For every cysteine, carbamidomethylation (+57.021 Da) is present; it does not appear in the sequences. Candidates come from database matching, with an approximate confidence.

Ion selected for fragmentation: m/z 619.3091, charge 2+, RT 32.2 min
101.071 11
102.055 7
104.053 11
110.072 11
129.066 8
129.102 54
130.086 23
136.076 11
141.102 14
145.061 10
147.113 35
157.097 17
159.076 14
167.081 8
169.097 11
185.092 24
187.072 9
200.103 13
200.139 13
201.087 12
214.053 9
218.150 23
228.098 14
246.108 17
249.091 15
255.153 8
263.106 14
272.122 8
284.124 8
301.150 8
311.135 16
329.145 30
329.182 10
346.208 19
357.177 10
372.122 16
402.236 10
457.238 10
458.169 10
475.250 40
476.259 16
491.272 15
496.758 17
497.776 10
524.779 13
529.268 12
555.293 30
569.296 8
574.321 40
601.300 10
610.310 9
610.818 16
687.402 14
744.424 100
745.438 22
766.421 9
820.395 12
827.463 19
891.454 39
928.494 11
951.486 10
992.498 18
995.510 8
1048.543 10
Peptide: SGTTM[+15.9949]GLVEQAK
P(correct): 99%
PTMs: oxidation on M5
Calculated monoisotopic mass: 1236.6020 Da
Intensity explained: 58%
Cleavages seen: 10 of 11
Protein's organism: Homo sapiens
Residues whose order the peaks leave open: S1-G2
Identified fragments:
| m/z | ion |
|---|---|
| 744.424 | y7 |
| 129.102 | y1-H2O |
| 475.250 | y4 |
| 574.321 | y5 |
| 891.454 | y8 |
| 147.113 | y1 |
| 329.145 | b4-H2O |
| 130.086 | y1-NH3 |
| 218.150 | y2 |
| 346.208 | y3 |
| 827.463 | y8-CH4SO |
| 992.498 | y9 |
| 246.108 | b3 |
| 496.758 | y9^2+ |
| 249.091 | int(TM[+15.9949]) |
| 228.098 | b3-H2O |
| 687.402 | y6 |
| 159.076 | int(GT) |
| 200.103 | int(QA) |
| 200.139 | y2-H2O |
| 101.071 | imm(Q) |
| 104.053 | imm(M) |
| 145.061 | b2 |
| 329.182 | y3-NH3 |
| 457.238 | y4-H2O |
| 357.177 | int(VEQ) |
| 102.055 | imm(E) |

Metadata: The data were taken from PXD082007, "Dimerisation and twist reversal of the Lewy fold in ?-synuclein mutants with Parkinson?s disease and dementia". Sample from Homo sapiens. Conditions of this sample: material: brain; extract: sarkosyl-insoluble fraction; method: label-free LC-MS/MS, Q Exactive Plus. The protease here was trypsin. Acquired with HCD fragmentation.